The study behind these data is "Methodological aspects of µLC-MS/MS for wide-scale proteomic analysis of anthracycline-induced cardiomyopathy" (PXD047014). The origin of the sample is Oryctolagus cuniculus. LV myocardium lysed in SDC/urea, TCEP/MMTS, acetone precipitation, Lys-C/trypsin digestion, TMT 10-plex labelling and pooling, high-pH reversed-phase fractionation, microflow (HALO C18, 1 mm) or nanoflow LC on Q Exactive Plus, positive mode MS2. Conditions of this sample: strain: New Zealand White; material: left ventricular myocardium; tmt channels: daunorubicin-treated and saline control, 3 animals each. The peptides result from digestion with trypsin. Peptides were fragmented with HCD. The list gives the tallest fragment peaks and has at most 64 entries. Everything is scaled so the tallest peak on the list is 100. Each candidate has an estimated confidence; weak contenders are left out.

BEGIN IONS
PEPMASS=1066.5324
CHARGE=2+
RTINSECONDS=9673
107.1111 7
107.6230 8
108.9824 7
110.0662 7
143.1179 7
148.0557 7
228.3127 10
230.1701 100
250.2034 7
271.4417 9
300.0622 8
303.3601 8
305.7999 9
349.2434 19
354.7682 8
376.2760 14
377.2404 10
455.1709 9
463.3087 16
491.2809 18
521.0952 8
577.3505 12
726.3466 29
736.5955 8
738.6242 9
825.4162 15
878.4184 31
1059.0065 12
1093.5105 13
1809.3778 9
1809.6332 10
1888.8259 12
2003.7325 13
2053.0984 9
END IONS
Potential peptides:
1. [+229.1629]-FNSQGDTNTIVC[+45.9877]NSK[+229.1629] - 99%
PTMs: a TMT 6/10/11-plex tag on the N-terminus, methylthio (MMTS) blocking on C12 and a TMT 6/10/11-plex tag on K15
Bond coverage: 9 of 14
Source protein: Galectin (LGALS1, G1TPZ1)
Location: 49-63
Neutral mass: 2131.050 Da
Order not fixed by the main ion series: S3-D6, T7-N8, T9-I10
Peaks accounted for: 230.1701 [cleaved tag]; 349.2434 [a1]; 376.2760 [y1]; 377.2404 [b1]; 463.3087 [y2]; 491.2809 [b2]; 577.3505 [y3]; 726.3466 [y4]; 825.4162 [y5]; 878.4184 [b6]; 1093.5105 [b8]